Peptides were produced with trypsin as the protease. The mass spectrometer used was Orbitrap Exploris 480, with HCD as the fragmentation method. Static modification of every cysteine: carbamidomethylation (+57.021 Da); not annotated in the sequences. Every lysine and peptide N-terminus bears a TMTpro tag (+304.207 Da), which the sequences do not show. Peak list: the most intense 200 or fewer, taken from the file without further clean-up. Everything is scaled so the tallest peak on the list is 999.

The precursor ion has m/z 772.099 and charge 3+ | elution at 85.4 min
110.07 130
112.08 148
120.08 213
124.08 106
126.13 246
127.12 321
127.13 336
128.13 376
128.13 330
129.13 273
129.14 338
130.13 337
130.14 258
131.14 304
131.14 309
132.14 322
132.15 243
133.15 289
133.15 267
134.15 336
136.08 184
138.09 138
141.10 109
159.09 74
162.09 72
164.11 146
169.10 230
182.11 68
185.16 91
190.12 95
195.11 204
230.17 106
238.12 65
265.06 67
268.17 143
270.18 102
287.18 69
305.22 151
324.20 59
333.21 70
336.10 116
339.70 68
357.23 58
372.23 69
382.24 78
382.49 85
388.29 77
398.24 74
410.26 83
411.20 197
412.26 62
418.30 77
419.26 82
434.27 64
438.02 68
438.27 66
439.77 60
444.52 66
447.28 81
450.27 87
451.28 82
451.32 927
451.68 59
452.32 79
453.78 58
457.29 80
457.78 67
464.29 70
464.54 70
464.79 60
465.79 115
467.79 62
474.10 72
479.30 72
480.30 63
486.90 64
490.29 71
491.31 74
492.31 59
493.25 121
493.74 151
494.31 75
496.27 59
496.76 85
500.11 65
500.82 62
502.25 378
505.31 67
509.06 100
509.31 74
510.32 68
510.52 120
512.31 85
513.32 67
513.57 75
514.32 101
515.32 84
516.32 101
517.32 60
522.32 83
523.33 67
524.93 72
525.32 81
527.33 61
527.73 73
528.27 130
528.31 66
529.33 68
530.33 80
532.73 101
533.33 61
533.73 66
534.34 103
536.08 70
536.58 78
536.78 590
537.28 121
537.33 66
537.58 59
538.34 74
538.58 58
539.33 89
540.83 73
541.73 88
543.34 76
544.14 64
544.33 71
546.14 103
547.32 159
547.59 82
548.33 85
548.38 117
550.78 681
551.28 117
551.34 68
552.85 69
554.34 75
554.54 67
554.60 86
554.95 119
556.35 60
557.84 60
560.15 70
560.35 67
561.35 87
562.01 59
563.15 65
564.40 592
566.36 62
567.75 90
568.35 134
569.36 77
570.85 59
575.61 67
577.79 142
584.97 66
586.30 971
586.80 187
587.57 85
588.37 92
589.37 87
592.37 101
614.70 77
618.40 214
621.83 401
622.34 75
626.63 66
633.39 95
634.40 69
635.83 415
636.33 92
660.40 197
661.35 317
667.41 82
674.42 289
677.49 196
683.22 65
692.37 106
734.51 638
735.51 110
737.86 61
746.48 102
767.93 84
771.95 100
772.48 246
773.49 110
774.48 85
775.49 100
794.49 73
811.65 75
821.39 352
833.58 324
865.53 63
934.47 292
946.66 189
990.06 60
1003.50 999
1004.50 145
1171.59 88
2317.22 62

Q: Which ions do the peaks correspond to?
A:
451.32  y1 +K
564.40  y2 +L
677.49  y3 +L
734.51  y4 +G
833.58  y5 +V
946.66  y6 +I
419.26  b1 +N
490.29  b2 +A
547.32  b3 +G
661.35  b4 +N
821.39  b5 +C
934.47  b6 +L
1003.50  b7-H3PO4
1171.59  b9-H3PO4
268.17  PAV internal
270.18  IVG internal
336.10  S(ph)PA internal
305.22  intact tag
126.13  tag reporter
127.12  tag reporter
127.13  tag reporter
128.13  tag reporter
128.13  tag reporter
129.13  tag reporter
129.14  tag reporter
130.13  tag reporter
130.14  tag reporter
131.14  tag reporter
131.14  tag reporter
132.14  tag reporter
132.15  tag reporter
133.15  tag reporter
133.15  tag reporter
134.15  tag reporter
452.32  y1 13C
735.51  y4 13C
1004.50  b7-H3PO4 13C

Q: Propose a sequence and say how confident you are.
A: NAGNCLS(ph)PAVIVGLLK
Est. probability: 0.99

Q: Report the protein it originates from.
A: D-3-phosphoglycerate dehydrogenase (PHGDH, O43175), residues 365 to 380.

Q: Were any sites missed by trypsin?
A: None were missed.

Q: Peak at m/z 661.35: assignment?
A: At m/z 661.35: b4, corresponding to the first 4 residues (NAGN), charge 1+.